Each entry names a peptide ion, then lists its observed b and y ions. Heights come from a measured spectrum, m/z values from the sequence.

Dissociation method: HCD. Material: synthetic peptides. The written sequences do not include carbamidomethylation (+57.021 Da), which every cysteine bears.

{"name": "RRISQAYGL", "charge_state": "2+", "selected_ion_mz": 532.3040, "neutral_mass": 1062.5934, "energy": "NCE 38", "mass": [132.10,189.12,257.17,321.20,352.19,356.71,438.25,466.76,712.42,875.48], "RelativeIntensity": [100,69,11,61,20,73,32,24,33,14], "ion": ["y1","y2","b4++","b5++","y3","b6++","b7++","b8++","b6","b7"]}

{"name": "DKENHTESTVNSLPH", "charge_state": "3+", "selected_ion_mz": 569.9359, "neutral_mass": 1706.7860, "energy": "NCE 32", "mass": [156.08,227.13,244.13,253.13,284.15,312.64,333.68,363.16,366.21,373.17,427.69,453.25,471.20,487.21,521.73,567.29,571.26,611.30,624.27,628.28,666.36,668.32,671.80,725.32,728.34,732.84,767.40,854.44,941.40,983.48,1042.44,1084.53,1141.51], "RelativeIntensity": [33,1,3,100,1,5,1,5,4,3,9,8,5,2,10,26,5,2,7,6,8,1,6,2,1,4,3,5,2,3,5,1,2], "ion": ["y1","y4++","b2","y2","y5++","b5++","y6++","b6++","y3","b3","b7++","y4","b8++","b4","b9++","y5","b10++","y11++","b5","b11++","y6","y12++","b12++","b6","b13++","y13++","y7","y8","b8","y9","b9","y10","b10"]}

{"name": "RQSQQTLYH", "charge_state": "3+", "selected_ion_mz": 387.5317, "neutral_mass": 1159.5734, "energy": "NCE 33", "mass": [156.08,285.17,319.14,372.20,432.22,500.26,533.27], "RelativeIntensity": [100,24,28,22,7,20,6], "ion": ["y1","b2","y2","b3","y3","b4","y4"]}

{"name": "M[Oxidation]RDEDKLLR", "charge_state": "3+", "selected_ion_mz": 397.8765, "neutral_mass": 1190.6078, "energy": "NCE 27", "mass": [175.12,201.15,265.19,274.61,288.20,304.14,322.71,332.12,387.23,396.17,401.29,419.17,444.74,452.71,509.26,522.79,529.38,548.21,644.41,663.24,791.34], "RelativeIntensity": [18,6,17,1,53,1,29,1,9,2,100,18,2,5,1,1,8,19,2,24,4], "ion": ["y1","y3++","y4++","b4++","y2","b2","y5++","b5++","y6++","b6++","y3","b3","y7++","b7++","b8++","y8++","y4","b4","y5","b5","b6"]}

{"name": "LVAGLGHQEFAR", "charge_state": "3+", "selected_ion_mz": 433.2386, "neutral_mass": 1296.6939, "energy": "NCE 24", "mass": [175.12,213.16,246.16,284.20,341.22,393.22,394.20,422.71,454.30,479.25,507.76,511.32,522.27,543.28,592.81,650.33,787.38,844.41], "RelativeIntensity": [1,14,1,1,1,1,2,5,1,3,12,1,1,100,12,2,1,1], "ion": ["y1","b2","y2","b3","b4","y3","y6++","y7++","b5","y8++","y9++","b6","y4","y10++","y11++","y5","y6","y7"]}

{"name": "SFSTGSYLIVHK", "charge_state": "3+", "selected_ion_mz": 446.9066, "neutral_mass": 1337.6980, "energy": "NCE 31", "mass": [147.11,235.11,248.67,284.17,322.14,383.24,386.74,430.26,458.77,496.32,509.29,552.81,609.41,772.47,859.50,916.53,1017.57], "RelativeIntensity": [48,43,4,100,4,56,9,6,18,62,15,11,59,28,16,70,5], "ion": ["y1","b2","y4++","y2","b3","y3","y6++","y7++","y8++","y4","y9++","y10++","y5","y6","y7","y8","y9"]}

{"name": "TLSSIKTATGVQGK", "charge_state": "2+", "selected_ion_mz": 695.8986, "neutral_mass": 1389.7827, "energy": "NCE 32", "mass": [147.11,204.13,215.14,302.17,332.19,389.20,431.26,445.26,488.28,501.80,502.29,545.32,588.83,589.33,630.38,645.37,660.37,731.43,761.42,802.47,889.51,903.51,960.54,1002.59,1059.60,1089.63,1176.66,1187.66,1244.68], "RelativeIntensity": [15,66,66,14,35,18,6,9,18,4,8,17,88,65,4,16,34,14,91,6,100,4,12,20,16,21,61,9,4], "ion": ["y1","y2","b2","b3","y3","b4","y4","y9++","y5","y10++","b5","y11++","y12++","y6","b6","y13++","y7","b7","y8","b8","y9","b9","b10","y10","b11","y11","y12","b12","b13"]}

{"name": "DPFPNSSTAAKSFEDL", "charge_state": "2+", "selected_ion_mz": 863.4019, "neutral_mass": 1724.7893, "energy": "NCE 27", "mass": [132.10,213.09,247.13,360.16,376.17,457.21,523.24,571.25,610.27,658.28,675.82,683.83,738.37,740.34,745.32,757.36,797.85,805.89,809.40,846.36,880.44,917.40,981.49,988.44,1068.52,1116.53,1155.55,1203.56,1269.60,1350.63,1366.65,1513.72], "RelativeIntensity": [6,57,12,56,7,5,2,4,7,6,4,100,19,10,3,61,15,6,14,3,11,5,13,9,13,3,16,2,13,5,80,7], "ion": ["y1","b2","y2","b3","y3","b4","y4","b5","y5","b6","b13++","y13++","y6","b14++","b7","y14++","b15++","y15++","y7","b8","y8","b9","y9","b10","y10","b11","y11","b12","y12","b13","y13","y14"]}